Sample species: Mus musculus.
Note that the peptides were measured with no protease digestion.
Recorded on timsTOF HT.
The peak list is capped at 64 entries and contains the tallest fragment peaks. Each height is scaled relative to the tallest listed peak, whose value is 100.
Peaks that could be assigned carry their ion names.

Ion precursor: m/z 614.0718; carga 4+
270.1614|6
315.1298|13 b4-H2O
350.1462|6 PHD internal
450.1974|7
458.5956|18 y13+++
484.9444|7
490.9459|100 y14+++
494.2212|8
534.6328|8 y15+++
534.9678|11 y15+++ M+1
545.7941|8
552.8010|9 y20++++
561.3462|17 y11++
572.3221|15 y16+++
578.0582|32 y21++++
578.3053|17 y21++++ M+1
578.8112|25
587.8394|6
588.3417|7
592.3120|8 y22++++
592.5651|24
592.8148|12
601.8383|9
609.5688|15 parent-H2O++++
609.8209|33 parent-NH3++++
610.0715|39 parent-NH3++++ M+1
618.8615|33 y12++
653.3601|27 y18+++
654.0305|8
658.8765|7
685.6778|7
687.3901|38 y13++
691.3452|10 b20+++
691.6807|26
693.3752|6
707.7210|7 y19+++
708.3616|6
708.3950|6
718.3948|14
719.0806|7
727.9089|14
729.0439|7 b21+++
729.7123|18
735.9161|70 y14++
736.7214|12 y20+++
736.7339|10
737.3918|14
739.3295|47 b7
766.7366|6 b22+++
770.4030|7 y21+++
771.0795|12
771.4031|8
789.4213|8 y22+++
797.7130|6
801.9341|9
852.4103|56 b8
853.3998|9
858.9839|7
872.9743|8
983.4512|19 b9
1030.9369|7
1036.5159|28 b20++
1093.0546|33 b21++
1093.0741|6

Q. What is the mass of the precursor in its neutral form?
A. 2452.258 Da, calculated as (m/z − 1.00728) × 4.

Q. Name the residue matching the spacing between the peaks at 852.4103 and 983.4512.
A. Peak-to-peak difference 131.0409; matches methionine (M), residue mass 131.0405.

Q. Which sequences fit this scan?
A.
  SGTSYKDLMPHDLARAALSGLLH [very high]